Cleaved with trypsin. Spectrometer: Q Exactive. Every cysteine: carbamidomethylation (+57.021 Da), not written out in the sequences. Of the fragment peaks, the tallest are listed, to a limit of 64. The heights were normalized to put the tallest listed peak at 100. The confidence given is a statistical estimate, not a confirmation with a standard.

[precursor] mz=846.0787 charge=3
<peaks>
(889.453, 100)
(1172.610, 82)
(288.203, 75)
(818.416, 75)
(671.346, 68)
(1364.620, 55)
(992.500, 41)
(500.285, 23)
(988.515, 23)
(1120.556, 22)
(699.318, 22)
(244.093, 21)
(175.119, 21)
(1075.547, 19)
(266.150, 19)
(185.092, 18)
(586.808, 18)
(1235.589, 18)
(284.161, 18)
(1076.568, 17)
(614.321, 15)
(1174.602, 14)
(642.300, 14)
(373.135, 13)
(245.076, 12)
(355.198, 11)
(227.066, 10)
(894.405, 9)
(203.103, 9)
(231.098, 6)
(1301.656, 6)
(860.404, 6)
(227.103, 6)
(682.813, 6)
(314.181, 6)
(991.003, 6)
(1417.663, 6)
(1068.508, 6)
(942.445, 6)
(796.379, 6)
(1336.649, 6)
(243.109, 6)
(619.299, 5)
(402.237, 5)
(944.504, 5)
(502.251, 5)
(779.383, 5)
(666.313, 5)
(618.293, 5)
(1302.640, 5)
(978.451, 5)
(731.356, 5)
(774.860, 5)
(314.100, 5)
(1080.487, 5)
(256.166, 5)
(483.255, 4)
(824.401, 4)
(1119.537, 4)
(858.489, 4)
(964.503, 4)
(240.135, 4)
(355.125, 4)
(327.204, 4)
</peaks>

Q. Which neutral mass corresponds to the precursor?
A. 2535.214 Da, which is the difference m/z − 1.00728 multiplied by 3.

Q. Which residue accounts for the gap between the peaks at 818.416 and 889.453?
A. Here the gap is 71.037, a match for alanine (A) with its residue mass of 71.037.

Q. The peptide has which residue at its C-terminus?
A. That is arginine (R).

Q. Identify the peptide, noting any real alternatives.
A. GGAGVYHGPPVQDEPSVAFGNPDLR [99%]

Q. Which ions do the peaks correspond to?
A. 889.453 (y8), 1172.610 (y11), 288.203 (y2), 818.416 (y7), 671.346 (y6), 1364.620 (b14), 992.500 (b11), 500.285 (y4), 988.515 (y9), 1120.556 (b12), 699.318 (b8), 244.093 (int. QD), 175.119 (y1), 1075.547 (y10), 266.150 (int. PSV-H2O), 185.092 (int. PS), 586.808 (y11(2+)), 1235.589 (b13), 284.161 (int. PSV), 614.321 (y5), 642.300 (b7), 373.135 (int. QDE), 245.076 (int. DE), 355.198 (int. PSVA), 227.066 (int. DE-H2O), 1301.656 (y12), 227.103 (int. EP), 682.813 (b14(2+)), 796.379 (b9), 243.109 (b4), 666.313 (int. PPVQDE), 618.293 (b13(2+)), 731.356 (b15(2+)), 774.860 (b16(2+)), 483.255 (y4-NH3), 824.401 (b17(2+)), 964.503 (a11), 355.125 (int. QDE-H2O)

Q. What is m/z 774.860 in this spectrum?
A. The peak at m/z 774.860 is the ion b16(2+), which here means the first 16 residues (GGAGVYHGPPVQDEPS), charge 2+.